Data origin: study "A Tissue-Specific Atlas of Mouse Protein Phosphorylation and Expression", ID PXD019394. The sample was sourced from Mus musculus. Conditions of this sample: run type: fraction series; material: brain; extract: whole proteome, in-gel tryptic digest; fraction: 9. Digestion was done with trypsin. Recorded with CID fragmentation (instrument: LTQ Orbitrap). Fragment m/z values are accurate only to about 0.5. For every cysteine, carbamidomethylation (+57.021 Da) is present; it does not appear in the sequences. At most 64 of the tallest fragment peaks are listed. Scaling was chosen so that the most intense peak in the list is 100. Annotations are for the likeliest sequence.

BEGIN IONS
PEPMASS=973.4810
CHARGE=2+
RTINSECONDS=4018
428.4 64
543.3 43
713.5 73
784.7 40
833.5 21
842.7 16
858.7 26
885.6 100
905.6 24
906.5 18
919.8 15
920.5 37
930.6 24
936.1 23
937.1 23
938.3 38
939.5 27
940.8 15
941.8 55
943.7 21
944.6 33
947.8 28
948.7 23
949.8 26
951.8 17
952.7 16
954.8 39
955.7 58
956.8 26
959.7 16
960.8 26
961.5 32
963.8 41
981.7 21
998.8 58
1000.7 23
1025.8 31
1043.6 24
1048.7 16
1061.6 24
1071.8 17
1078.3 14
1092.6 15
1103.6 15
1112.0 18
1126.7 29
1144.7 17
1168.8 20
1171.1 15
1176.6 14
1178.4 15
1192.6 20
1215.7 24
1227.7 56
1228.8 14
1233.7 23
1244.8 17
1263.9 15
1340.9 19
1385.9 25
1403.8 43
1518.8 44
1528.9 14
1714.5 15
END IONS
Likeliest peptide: unknown